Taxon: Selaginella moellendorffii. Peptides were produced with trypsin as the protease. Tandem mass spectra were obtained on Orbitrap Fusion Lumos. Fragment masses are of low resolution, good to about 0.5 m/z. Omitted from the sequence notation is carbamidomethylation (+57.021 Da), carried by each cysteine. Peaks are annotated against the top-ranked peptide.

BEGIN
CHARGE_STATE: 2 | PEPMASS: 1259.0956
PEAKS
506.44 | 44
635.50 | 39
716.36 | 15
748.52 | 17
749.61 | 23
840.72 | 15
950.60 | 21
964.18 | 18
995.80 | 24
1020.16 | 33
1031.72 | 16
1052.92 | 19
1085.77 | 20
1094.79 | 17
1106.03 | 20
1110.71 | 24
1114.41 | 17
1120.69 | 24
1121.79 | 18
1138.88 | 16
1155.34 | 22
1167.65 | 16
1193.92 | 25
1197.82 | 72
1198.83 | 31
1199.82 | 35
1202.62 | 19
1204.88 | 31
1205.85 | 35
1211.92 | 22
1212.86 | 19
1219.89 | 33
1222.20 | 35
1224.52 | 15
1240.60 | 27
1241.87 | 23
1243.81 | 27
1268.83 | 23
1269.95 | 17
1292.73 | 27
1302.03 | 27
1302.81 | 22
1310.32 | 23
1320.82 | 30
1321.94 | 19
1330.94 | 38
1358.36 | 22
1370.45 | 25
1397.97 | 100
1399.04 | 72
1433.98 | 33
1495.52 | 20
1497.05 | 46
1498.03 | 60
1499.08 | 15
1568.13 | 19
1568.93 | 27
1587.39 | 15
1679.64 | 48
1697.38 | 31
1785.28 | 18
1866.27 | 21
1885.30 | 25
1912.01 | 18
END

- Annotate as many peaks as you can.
  y4+ = 506.44; y5+ +E = 635.50; y6+ +I = 748.52; y9+ +M(ox)NT = 1110.71; y10+ +S = 1197.82; y11+ +A = 1268.83; y12+ +E = 1397.97; y13+ +V = 1497.05; y14+ +A = 1568.13; y17+ +TSE = 1885.30; b9+ = 950.60; b11+ +AV = 1120.69; b13+ +EA = 1320.82; y22-H2O++ = 1193.92; b7-H2O+ = 716.36; b11+ isotope = 1121.79; y10+ isotope = 1198.83; y11+ isotope = 1269.95; b13+ isotope = 1321.94; y12+ isotope = 1399.04

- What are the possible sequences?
  LADEGFTSEAVEASM(ox)NTIEFALR - firm, 99%